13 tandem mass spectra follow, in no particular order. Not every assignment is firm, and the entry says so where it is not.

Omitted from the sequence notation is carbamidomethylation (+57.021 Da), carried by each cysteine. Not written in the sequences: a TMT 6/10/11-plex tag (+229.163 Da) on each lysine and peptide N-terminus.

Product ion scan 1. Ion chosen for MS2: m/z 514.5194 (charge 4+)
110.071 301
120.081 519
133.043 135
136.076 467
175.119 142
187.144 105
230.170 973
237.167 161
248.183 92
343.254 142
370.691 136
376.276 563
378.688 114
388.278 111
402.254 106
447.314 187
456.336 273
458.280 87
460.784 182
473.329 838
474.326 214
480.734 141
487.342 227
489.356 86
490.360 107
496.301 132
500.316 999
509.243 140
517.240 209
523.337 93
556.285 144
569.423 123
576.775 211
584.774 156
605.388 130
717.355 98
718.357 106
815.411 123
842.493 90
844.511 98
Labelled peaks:
| m/z | ion |
|---|---|
| 230.170 | cleaved tag |
| 473.329 | y2 |
| 376.276 | y1 |
| 136.076 | imm(Y) |
| 110.071 | imm(H) |
| 517.240 | b7 2+ |
| 237.167 | y2 2+ |
| 133.043 | imm(C(cam)) |
| 378.688 | b4 2+ |
Rank 1: CVNH(+15.99)YGGYLCLPK
ID confidence: 0.30
Neutral mass: 2054.048 Da

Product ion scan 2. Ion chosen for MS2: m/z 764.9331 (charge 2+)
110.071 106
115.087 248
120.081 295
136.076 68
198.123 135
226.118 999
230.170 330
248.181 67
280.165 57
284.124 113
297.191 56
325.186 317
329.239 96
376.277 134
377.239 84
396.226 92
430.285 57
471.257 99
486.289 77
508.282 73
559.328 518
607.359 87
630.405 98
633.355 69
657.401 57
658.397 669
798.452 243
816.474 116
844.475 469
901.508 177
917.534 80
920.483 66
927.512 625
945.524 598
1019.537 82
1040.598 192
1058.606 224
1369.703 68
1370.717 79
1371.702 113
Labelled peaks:
| m/z | ion |
|---|---|
| 226.118 | internal PQ |
| 658.397 | b4 |
| 927.512 | b6-H2O |
| 945.524 | b6 |
| 559.328 | b3 |
| 844.475 | b5 |
| 230.170 | cleaved tag |
| 325.186 | internal PQV |
| 1058.606 | b7 |
| 1040.598 | b7-H2O |
| 198.123 | internal PQ-CO |
| 471.257 | y5 |
| 630.405 | a4 |
| 329.239 | b1 |
| 396.226 | internal PQVA |
| 917.534 | a6 |
| 430.285 | b2 |
Rank 1: VTEVWTLPQVAG
ID confidence: 0.99
Error: +1.1 ppm; Intensity explained: 69%; Neutral mass: 1527.852 Da; Residues whose order the peaks leave open: P8-G12

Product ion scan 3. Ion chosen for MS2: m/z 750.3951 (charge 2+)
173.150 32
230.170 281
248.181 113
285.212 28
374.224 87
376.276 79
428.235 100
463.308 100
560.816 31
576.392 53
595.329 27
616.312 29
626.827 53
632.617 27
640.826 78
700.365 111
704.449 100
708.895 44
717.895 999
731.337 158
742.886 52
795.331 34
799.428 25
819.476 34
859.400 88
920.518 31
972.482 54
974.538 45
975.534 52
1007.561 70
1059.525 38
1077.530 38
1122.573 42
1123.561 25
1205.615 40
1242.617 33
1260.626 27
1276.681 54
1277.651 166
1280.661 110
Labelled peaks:
| m/z | ion |
|---|---|
| 717.895 | precursor-CH4SO 2+ |
| 230.170 | cleaved tag |
| 731.337 | b5-CH4SO |
| 704.449 | y4 |
| 428.235 | b2-CH4SO |
| 463.308 | y2 |
| 859.400 | b6-CH4SO |
| 376.276 | y1 |
| 1007.561 | y7 |
| 972.482 | b7-CH4SO |
| 576.392 | y3 |
| 1122.573 | y8 |
| 795.331 | b5 |
| 819.476 | y5 |
| 920.518 | y6 |
| 616.312 | b4-CH4SO |
Rank 1: M(+15.99)DSTDQISK isolated at M+1
ID confidence: 0.99
Intensity explained: 63%; Neutral mass: 1498.776 Da (M+1 peak); Residues whose order the peaks leave open: none

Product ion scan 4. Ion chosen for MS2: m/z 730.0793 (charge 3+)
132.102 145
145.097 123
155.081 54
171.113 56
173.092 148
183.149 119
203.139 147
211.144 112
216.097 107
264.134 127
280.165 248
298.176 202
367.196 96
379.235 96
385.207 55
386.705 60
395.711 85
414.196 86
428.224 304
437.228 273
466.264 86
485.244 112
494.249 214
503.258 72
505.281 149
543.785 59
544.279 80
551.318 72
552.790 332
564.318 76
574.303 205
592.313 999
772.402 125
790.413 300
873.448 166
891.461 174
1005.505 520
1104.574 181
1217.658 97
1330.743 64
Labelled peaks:
| m/z | ion |
|---|---|
| 592.313 | b4 |
| 1005.505 | b8 |
| 790.413 | b6 |
| 280.165 | internal LSP-H2O |
| 574.303 | b4-H2O |
| 298.176 | internal LSP |
| 1104.574 | b9 |
| 891.461 | b7 |
| 873.448 | b7-H2O |
| 505.281 | b3 |
| 173.092 | internal AT |
| 203.139 | y2 |
| 132.102 | y1 |
| 772.402 | b6-H2O |
| 145.097 | internal AT-CO |
| 183.149 | internal PL-CO |
| 211.144 | internal PL |
| 216.097 | internal TN |
| 1217.658 | b10 |
| 414.196 | internal PTTN |
| 564.318 | a4 |
| 1330.743 | b11 |
| 171.113 | internal VA |
| 385.207 | internal SPLS |
| 155.081 | internal AT-H2O |
Rank 1: SSTSPTTNVLLSPLSVATAL
ID confidence: 0.99
Error: -1.8 ppm; Intensity explained: 69%; Neutral mass: 2187.216 Da; Residues whose order the peaks leave open: S1-T3, P5-T6, S12-T18

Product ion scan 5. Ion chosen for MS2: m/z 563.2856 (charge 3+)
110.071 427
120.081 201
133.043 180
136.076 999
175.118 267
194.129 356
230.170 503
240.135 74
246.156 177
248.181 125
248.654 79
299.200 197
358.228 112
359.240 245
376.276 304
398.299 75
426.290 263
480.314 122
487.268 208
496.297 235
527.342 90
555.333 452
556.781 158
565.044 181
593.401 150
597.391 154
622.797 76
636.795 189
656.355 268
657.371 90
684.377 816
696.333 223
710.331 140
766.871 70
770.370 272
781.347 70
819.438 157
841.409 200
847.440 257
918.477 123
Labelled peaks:
| m/z | ion |
|---|---|
| 136.076 | imm(Y) |
| 684.377 | b4 |
| 230.170 | cleaved tag |
| 555.333 | b3 |
| 110.071 | imm(H) |
| 770.370 | y6 |
| 175.118 | y1 |
| 426.290 | b2 |
| 847.440 | b5 |
| 359.240 | y3 |
| 496.297 | y4 |
| 841.409 | y7 |
| 133.043 | imm(C(cam)) |
| 246.156 | y2 |
| 918.477 | b6 |
| 527.342 | a3 |
| 248.654 | y4 2+ |
| 398.299 | a2 |
Rank 1: PVEEYANCHLAR
ID confidence: 0.99
Error: -0.1 ppm; Intensity explained: 61%; Neutral mass: 1686.835 Da; Residues whose order the peaks leave open: P1-V2, N7-C8

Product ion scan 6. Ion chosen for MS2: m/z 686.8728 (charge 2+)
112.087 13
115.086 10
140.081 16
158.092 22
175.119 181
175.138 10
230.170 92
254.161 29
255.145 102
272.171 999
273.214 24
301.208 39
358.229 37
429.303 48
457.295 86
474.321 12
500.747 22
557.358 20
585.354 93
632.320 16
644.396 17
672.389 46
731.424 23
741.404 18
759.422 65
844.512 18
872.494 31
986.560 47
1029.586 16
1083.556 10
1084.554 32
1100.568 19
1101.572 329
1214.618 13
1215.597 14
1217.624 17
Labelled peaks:
| m/z | ion |
|---|---|
| 272.171 | y2 |
| 1101.572 | b9 |
| 175.119 | y1 |
| 255.145 | y2-NH3 |
| 585.354 | b4 |
| 230.170 | cleaved tag |
| 457.295 | b3 |
| 759.422 | b6 |
| 429.303 | a3 |
| 986.560 | b8 |
| 672.389 | b5 |
| 301.208 | b1 |
| 358.229 | b2 |
| 1084.554 | b9-NH3 |
| 872.494 | b7 |
| 254.161 | y2-H2O |
| 273.214 | a1 |
| 731.424 | a6 |
| 158.092 | y1-NH3 |
| 557.358 | a4 |
| 741.404 | b6-H2O |
| 844.512 | a7 |
| 644.396 | a5 |
| 112.087 | imm(R-NH3) |
| 1083.556 | b9-H2O |
Rank 1: AGVQSSLNDPR
ID confidence: 0.99
Error: +0.1 ppm; Intensity explained: 94%; Neutral mass: 1371.731 Da; Residues whose order the peaks leave open: none

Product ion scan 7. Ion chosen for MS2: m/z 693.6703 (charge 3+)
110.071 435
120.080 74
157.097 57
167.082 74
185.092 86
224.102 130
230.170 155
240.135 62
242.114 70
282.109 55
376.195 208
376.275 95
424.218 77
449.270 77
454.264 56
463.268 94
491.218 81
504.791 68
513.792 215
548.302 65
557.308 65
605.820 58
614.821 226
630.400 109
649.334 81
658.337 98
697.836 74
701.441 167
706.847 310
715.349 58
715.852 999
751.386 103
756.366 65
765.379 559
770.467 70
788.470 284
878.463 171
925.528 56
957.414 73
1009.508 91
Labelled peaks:
| m/z | ion |
|---|---|
| 765.379 | b4 |
| 110.071 | imm(H) |
| 376.195 | y3 |
| 878.463 | b5 |
| 230.170 | cleaved tag |
| 1009.508 | b6 |
| 491.218 | y4 |
| 957.414 | y8 |
Rank 1: AYWDIMISNHQN(+0.98)SNR
ID confidence: 0.60
Neutral mass: 2077.989 Da

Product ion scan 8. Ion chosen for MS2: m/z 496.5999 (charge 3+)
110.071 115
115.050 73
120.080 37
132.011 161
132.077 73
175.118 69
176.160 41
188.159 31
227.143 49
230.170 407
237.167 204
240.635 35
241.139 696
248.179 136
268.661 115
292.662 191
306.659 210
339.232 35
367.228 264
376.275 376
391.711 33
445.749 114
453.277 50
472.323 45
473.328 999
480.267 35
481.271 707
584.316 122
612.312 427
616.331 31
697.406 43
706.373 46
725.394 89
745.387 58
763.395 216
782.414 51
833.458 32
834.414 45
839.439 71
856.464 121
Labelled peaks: none
Rank 1: no peptide assigned
Neutral mass: 1486.778 Da

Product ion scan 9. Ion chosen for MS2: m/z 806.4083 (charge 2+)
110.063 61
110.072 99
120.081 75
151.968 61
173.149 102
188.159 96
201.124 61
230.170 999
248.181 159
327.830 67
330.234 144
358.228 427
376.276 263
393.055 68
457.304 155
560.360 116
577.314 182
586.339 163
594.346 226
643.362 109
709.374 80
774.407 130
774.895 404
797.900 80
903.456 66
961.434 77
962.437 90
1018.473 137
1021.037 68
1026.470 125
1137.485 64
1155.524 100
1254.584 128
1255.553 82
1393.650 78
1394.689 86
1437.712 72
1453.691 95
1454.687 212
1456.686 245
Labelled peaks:
| m/z | ion |
|---|---|
| 230.170 | cleaved tag |
| 358.228 | b1 |
| 376.276 | y1 |
| 594.346 | y2 |
| 577.314 | y2-NH3 |
| 586.339 | b3 |
| 457.304 | b2 |
| 330.234 | a1 |
| 1018.473 | b7 |
| 774.407 | b5 |
| 1254.584 | y8 |
| 1026.470 | y6 |
| 643.362 | b4 |
| 1155.524 | y7 |
| 797.900 | precursor-NH3 2+ |
| 709.374 | y3 |
| 903.456 | b6 |
Rank 1: QVEGMEDW(+31.99)K
ID confidence: 0.90
Error: +0.3 ppm; Intensity explained: 58%; Neutral mass: 1610.802 Da; Residues whose order the peaks leave open: none

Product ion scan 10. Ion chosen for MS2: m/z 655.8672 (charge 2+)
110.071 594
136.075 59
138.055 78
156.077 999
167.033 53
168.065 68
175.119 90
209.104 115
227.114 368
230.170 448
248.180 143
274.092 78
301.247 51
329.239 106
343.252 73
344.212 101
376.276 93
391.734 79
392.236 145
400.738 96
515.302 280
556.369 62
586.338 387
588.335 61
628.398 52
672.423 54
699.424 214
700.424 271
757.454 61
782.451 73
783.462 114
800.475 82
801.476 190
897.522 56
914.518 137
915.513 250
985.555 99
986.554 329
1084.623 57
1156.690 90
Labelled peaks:
| m/z | ion |
|---|---|
| 156.077 | y1 |
| 110.071 | imm(H) |
| 230.170 | cleaved tag |
| 586.338 | b4 |
| 227.114 | y2 |
| 515.302 | b3 |
| 699.424 | b5 |
| 914.518 | b7 |
| 209.104 | y2-H2O |
| 329.239 | b1 |
| 985.555 | b8 |
| 800.475 | b6 |
| 782.451 | b6-H2O |
| 1084.623 | b9 |
| 301.247 | a1 |
Rank 1: VADALTNAVAH
ID confidence: 0.99
Error: +0.4 ppm; Intensity explained: 59%; Neutral mass: 1309.720 Da; Residues whose order the peaks leave open: A2-D3

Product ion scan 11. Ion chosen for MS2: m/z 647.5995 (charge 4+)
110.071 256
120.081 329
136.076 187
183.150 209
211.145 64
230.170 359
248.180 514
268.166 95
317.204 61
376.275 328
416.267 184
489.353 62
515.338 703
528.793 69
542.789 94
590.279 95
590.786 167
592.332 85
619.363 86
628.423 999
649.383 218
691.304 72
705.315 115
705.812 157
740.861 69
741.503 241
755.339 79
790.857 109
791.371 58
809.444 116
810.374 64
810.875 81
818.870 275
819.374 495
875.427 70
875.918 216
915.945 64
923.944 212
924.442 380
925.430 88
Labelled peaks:
| m/z | ion |
|---|---|
| 628.423 | b4 |
| 515.338 | b3 |
| 819.374 | y13 2+ isotope |
| 924.442 | y15 2+ isotope |
| 230.170 | cleaved tag |
| 376.275 | y1 |
| 818.870 | y13 2+ |
| 110.071 | imm(H) |
| 741.503 | b5 |
| 923.944 | y15 2+ |
| 183.150 | internal IP-CO |
| 416.267 | b2 |
| 705.812 | y10 2+ isotope |
| 705.315 | y10 2+ |
| 590.279 | y8 2+ |
| 268.166 | internal PLG |
| 619.363 | y3 |
| 810.875 | y13-NH3 2+ isotope |
| 875.427 | y14 2+ |
| 810.374 | y13-NH3 2+ |
| 211.145 | internal IP |
| 317.204 | b1 |
Rank 1: SVVLIPLGAVDDGEHSQNEK with a sodium ion in place of a proton (+21.982 Da) (unlocalised)
ID confidence: 0.90
Neutral mass: 2586.369 Da

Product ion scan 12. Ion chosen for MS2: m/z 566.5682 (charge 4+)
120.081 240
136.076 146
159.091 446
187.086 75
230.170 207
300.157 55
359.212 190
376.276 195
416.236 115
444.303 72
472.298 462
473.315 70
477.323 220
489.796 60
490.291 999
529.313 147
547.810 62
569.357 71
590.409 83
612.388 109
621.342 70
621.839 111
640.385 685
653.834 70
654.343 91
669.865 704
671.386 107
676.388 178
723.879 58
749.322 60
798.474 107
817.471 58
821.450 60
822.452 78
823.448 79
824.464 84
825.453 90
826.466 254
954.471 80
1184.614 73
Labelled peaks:
| m/z | ion |
|---|---|
| 669.865 | y10 2+ |
| 640.385 | b4 |
| 472.298 | b2 |
| 159.091 | imm(W) |
| 826.466 | b5 |
| 120.081 | imm(F) |
| 477.323 | y2 |
| 230.170 | cleaved tag |
| 376.276 | y1 |
| 359.212 | b1 |
| 612.388 | a4 |
| 798.474 | a5 |
| 590.409 | y3 |
| 444.303 | a2 |
| 569.357 | b3 |
| 621.342 | y9 2+ |
| 547.810 | y8 2+ |
Rank 1: EIPAWVPFDPAAQITK with a sodium ion in place of a proton (+21.982 Da) (unlocalised)
ID confidence: 0.90
Neutral mass: 2262.244 Da

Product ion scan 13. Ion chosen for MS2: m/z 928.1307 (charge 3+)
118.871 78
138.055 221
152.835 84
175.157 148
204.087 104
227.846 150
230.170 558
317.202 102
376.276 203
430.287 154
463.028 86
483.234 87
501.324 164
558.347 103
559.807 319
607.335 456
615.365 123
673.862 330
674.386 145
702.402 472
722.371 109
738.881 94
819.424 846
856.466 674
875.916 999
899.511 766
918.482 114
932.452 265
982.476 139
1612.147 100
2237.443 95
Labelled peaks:
| m/z | ion |
|---|---|
| 875.916 | b10 2+ |
| 819.424 | y5 |
| 230.170 | cleaved tag |
| 673.862 | b7 2+ |
| 559.807 | b5 2+ |
| 932.452 | b11 2+ |
| 376.276 | y1 |
| 722.371 | y4 |
Rank 1: QQCKDIDECDIVPDACK isolated at M+1
ID confidence: 0.99
Intensity explained: 44%; Neutral mass: 2781.370 Da (M+1 peak); Residues whose order the peaks leave open: Q1-D5, I6-D7, E8-D10, D14-C16

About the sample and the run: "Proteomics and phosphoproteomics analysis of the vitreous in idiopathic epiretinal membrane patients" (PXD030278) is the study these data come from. The sample was taken from Homo sapiens. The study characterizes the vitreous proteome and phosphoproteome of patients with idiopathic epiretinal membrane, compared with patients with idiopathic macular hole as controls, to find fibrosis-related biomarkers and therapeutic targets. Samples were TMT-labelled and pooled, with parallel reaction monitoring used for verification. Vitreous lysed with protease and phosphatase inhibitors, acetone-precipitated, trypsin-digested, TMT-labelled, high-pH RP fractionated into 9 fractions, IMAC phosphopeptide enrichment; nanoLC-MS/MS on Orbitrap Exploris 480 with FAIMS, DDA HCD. Sample details: material: vitreous humor. Proteolysis: trypsin. MS2 spectra: HCD, acquired on Orbitrap Exploris 480.